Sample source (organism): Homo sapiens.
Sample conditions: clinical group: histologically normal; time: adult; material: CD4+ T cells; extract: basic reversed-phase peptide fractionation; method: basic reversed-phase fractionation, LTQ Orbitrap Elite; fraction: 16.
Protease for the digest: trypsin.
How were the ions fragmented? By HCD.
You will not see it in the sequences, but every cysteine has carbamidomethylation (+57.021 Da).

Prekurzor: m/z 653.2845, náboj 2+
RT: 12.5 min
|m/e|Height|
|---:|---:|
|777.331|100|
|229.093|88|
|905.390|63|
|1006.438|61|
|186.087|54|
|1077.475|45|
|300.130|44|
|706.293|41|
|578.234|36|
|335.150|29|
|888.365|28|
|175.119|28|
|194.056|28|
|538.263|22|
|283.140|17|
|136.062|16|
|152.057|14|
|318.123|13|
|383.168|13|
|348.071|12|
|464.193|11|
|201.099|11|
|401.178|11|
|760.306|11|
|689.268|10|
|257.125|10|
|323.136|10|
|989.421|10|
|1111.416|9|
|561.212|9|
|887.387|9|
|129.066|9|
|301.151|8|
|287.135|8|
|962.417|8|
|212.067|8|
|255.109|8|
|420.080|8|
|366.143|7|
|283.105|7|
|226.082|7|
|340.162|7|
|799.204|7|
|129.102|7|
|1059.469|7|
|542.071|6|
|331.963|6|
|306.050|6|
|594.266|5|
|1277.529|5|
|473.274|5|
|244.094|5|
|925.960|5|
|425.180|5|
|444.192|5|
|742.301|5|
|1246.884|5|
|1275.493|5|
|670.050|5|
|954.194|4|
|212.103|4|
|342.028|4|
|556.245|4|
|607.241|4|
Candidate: [+43.0058]-GQATQAQNECR, probability 0.99
Chemical formula: C48H80N20O21S; Matched intensity: 69%; Protein match: Centriolin (CNTRL, Q7Z7A1); Location: 630-640; Protein's organism: Homo sapiens; Measured neutral mass: 1304.554 Da; Residues whose order the peaks leave open: G1-Q2
Assigned peaks:
m/z 175.119: y1
m/z 335.150: y2
m/z 464.193: y3
m/z 578.234: y4
m/z 706.293: y5
m/z 777.331: y6
m/z 905.390: y7
m/z 1006.438: y8
m/z 1077.475: y9
m/z 229.093: b2
m/z 300.130: b3
m/z 401.178: b4
m/z 318.123: y2-17
m/z 561.212: y4-17
m/z 689.268: y5-17
m/z 760.306: y6-17
m/z 887.387: y7-18
m/z 888.365: y7-17
m/z 444.192: y7-18(2+)
m/z 1059.469: y9-18
m/z 594.266: y10-18(2+)
m/z 212.067: b2-17
m/z 283.105: b3-17
m/z 383.168: b4-18
m/z 201.099: a2
m/z 226.082: int(NE-18)
m/z 244.094: int(NE)
m/z 283.140: int(QAT-18)
m/z 301.151: int(QAT)